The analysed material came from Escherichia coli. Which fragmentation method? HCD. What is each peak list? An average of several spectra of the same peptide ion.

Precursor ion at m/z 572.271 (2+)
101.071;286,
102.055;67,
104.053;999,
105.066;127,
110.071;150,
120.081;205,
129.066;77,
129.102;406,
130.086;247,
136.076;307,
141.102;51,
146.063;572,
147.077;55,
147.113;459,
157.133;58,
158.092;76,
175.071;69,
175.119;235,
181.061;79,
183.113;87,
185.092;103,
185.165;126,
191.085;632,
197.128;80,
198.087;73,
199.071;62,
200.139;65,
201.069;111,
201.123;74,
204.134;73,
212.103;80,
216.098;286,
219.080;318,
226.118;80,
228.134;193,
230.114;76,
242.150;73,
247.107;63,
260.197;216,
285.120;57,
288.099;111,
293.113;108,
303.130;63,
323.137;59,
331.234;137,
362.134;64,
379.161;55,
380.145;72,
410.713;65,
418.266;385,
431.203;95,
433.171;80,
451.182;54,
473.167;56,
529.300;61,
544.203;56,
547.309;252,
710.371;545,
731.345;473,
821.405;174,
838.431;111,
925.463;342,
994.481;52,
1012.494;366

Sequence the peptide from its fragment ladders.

The precursor at m/z 572.271 with charge 2+ has a neutral mass of 1142.527 Da.

Series: y; read from: C-terminus; start: water plus a proton (19.018):
y1 147.113: +128.095 = K
y2 260.197: +113.084 = L/I
y3 331.234: +71.037 = A
y4 418.266: +87.032 = S
y5 547.309: +129.043 = E
y6 710.371: +163.062 = Y
y7 838.431: +128.060 = Q
y8 925.463: +87.032 = S
y9 1012.494: +87.031 = S
Whole peptide (MH+) minus the last y ion: 131.04 = M

MSSQYESALK, calculated mass 1142.528 Da, is the peptide that was matched. Caveat: nothing in these steps tells L from I.

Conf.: near certain, 99%
Identified fragments: 147.113 (y1), 260.197 (y2), 331.234 (y3), 418.266 (y4), 547.309 (y5), 710.371 (y6), 838.431 (y7), 925.463 (y8), 1012.494 (y9), 219.080 (b2), 129.102 (y1-H2O), 130.086 (y1-NH3), 529.300 (y5-H2O), 821.405 (y7-NH3), 410.713 (y7-H2O++), 994.481 (y9-H2O), 201.069 (b2-H2O), 288.099 (b3-H2O), 191.085 (a2), 147.077 (SS-CO internal), 175.071 (SS internal), 198.087 (SQ-H2O internal), 216.098 (SQ internal), 285.120 (SSQ-H2O internal), 293.113 (YE internal), 303.130 (SSQ internal), 362.134 (YES-H2O internal), 379.161 (SQY internal), 380.145 (YES internal), 451.182 (YESA internal), 101.071 (immonium Q), 102.055 (immonium E), 104.053 (immonium M), 136.076 (immonium Y)